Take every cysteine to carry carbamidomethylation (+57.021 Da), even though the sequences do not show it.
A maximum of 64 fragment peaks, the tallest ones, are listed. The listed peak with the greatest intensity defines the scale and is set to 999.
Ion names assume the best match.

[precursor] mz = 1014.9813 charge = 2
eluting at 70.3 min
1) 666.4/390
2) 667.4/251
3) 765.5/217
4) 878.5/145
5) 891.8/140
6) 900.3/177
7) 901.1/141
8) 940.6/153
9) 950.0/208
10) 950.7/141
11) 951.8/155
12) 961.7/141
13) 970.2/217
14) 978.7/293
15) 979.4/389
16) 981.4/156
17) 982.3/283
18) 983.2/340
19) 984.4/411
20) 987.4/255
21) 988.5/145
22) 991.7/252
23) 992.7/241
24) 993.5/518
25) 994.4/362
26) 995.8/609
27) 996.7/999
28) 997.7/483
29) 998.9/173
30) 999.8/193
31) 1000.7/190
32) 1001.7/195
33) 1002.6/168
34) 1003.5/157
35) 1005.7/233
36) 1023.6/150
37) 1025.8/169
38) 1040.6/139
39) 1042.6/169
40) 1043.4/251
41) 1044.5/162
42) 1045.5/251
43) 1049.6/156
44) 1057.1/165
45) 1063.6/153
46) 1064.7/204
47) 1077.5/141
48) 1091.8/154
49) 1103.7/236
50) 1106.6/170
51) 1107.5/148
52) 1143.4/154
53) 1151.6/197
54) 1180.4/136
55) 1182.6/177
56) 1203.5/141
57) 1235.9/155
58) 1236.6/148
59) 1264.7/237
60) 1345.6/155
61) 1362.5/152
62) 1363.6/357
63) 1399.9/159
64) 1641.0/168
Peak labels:
ion	m/z
y5	666.4
y6 +V	765.5
y7 +L	878.5
y8 +D	993.5
y9 +L	1106.6
b9	1151.6
b10 +L	1264.7
b11 +V	1363.6
b11-H2O	1345.6
y8 isotope	994.4
y9 isotope	1107.5
Peptide candidates: {"EVWN(deam)TYELDLVNYQNK": "tentative"}
Observed mass: 2027.948 Da

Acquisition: Sample origin: Mus musculus. The sample: run type: fraction series; material: brain; extract: whole proteome, in-gel tryptic digest; fraction: 1. Digestion enzyme: trypsin. Setup: LTQ Orbitrap, CID. Fragment tolerance: 0.5 m/z.